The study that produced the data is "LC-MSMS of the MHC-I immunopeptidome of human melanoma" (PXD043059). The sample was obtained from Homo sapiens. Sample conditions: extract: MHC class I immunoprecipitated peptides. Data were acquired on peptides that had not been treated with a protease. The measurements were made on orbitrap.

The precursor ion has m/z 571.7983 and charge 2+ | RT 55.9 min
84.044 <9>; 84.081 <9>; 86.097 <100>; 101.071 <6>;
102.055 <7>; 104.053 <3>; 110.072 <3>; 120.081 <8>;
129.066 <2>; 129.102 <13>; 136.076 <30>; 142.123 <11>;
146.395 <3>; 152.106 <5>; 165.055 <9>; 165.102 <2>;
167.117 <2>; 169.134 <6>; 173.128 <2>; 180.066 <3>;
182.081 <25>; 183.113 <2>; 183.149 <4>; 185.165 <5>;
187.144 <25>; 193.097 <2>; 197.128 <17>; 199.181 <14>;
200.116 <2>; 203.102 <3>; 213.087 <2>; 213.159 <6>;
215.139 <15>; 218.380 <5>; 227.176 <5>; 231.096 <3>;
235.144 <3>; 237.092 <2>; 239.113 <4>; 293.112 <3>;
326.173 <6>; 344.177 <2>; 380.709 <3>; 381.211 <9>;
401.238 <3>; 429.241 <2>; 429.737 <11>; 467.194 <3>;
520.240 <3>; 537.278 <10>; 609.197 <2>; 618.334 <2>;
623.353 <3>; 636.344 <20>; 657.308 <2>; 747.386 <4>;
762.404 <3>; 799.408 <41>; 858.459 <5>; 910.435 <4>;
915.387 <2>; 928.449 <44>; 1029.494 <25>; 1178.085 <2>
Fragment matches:
84.044,imm. E-H2O
86.097,imm. L/I
101.071,imm. Q
102.055,imm. E
136.076,imm. Y
182.081,y1
187.144,a2
197.128,b2-H2O
203.102,internal TE-CO
213.087,internal TE-H2O
215.139,b2
231.096,internal TE
293.112,y2-NH3
326.173,b3-H2O
344.177,b3
537.278,y4
636.344,y5
762.404,b6
799.408,y6
910.435,y7-H2O
928.449,y7
1029.494,y8
Interpretation: LTEYVRAQY
Match confidence: almost certain
Calculated mass: 1141.5768 Da
Bond coverage: 7 of 8
Stretches of unproven order: A7-Q8